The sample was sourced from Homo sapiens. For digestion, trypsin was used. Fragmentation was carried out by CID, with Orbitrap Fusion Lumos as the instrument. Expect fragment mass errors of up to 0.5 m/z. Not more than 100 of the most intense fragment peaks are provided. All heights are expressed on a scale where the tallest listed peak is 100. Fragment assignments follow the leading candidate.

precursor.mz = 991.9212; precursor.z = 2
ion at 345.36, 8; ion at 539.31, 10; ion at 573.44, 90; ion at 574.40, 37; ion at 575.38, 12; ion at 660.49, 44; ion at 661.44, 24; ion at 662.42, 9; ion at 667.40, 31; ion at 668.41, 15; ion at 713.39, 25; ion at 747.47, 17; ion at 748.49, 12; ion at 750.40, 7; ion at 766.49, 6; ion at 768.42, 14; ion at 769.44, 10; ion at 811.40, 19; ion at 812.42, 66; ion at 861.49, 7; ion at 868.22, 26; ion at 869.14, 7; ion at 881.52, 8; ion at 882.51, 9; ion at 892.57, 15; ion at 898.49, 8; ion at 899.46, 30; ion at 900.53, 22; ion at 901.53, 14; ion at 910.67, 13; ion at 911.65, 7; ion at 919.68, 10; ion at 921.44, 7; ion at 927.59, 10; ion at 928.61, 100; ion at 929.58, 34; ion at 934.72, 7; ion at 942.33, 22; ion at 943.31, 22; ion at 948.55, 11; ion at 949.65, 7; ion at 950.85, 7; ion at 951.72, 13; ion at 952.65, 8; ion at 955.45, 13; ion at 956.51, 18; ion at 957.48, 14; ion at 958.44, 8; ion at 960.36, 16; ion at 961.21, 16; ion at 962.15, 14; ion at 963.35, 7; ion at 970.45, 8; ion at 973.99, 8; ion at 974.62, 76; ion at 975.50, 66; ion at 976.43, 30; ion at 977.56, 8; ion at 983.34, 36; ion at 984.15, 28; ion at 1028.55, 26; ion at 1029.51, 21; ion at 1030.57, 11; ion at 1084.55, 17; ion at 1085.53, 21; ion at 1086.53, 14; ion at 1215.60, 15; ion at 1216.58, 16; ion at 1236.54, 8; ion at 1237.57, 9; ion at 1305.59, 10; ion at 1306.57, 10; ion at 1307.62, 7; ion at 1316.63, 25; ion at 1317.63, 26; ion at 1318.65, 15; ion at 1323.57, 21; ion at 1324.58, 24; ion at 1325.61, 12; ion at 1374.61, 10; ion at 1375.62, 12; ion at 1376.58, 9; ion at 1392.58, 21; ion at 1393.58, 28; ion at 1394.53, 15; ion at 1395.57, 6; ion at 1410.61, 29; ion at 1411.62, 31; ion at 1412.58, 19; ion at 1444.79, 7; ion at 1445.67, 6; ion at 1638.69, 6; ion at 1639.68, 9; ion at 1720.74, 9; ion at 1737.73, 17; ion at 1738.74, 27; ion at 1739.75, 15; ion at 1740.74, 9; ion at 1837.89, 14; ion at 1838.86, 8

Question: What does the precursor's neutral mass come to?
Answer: 1981.828 Da, the result of (m/z minus 1.00728) times 2.

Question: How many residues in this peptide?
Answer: 18 amino acid residues.

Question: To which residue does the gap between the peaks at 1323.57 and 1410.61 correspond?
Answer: Observed difference: 87.04. Matching residue: serine (S). Residue mass: 87.03.

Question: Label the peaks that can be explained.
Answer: 345.36: y3 +VVK; 573.44: y5 +PM; 660.49: y6 +S; 747.47: y7 +S; 898.49: y8 +C(+47.98); 955.45: y9 +G; 1084.55: y10 +E; 1215.60: y11 +M; 1316.63: y12 +T; 1444.79: y13 +Q; 956.51: y17(2+); 539.31: b5; 667.40: b6 +Q; 768.42: b7 +T; 899.46: b8 +M; 1028.55: b9 +E; 1085.53: b10 +G; 1236.54: b11 +C(+47.98); 1323.57: b12 +S; 1410.61: b13 +S; 1638.69: b15 +PM; 1737.73: b16 +V; 750.40: b7-18; 882.51: b8-17; 1305.59: b12-18; 1392.58: b13-18; 1393.58: b13-17; 1720.74: b16-17; 881.52: b8-18 or y8-17; 983.34: precursor-18(2+); 574.40: y5 M+1; 661.44: y6 M+1; 668.41: b6 M+1; 900.53: b8 M+1; 1029.51: b9 M+1; 1086.53: b10 M+1; 1394.53: b13-17 M+1; 1411.62: b13 M+1; 1445.67: y13 M+1

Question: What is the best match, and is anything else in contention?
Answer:
- AMHQAQTMEGC(+47.98)SSPMVVK (90%)

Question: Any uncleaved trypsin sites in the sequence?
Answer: Missed sites: 0.